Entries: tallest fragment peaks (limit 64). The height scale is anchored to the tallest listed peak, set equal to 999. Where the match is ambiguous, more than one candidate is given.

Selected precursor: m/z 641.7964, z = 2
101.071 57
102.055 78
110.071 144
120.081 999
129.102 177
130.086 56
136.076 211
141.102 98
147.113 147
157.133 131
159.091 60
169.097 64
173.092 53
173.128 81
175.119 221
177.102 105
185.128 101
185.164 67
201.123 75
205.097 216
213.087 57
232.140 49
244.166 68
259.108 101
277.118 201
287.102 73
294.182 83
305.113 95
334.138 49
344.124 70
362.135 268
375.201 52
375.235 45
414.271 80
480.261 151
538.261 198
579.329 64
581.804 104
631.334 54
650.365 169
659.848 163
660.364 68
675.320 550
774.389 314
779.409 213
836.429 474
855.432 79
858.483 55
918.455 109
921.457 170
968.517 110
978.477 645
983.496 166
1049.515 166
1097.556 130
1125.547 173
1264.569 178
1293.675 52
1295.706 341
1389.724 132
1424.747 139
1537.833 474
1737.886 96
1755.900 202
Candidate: [Acetyl]-DFGFVHYAER, probability 70%; none of these, probability 30%
Observed mass: 1281.578 Da
Peak annotations: immonium F at 120.081; y(8) at 978.477; y(5) at 675.320; y(6) at 774.389; b(3) at 362.135; y(1) at 175.119; internal FG at 205.097; immonium Y at 136.076; a(2) at 277.118; y(4) at 538.261; y(9) at 1125.547; y(7) at 921.457; immonium H at 110.071; internal FG-CO at 177.102; b(2) at 305.113; immonium E at 102.055; b(2)-H2O at 287.102; b(3)-H2O at 344.124; y(3) at 375.201; a(3) at 334.138

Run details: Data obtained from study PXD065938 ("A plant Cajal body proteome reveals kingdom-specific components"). Sample source (organism): Nicotiana benthamiana. Sample conditions: material: leaf nuclear fractions and isolated Cajal bodies; extract: fluorescence-activated sorted nuclei and particles, crosslink reversed; method: label-free, Orbitrap Exploris 480, top20 HCD; pooled peak list. The digest was prepared with trypsin. The peak lists were processed by MaxQuant, which moves fragments of known charge to their 1+ m/z.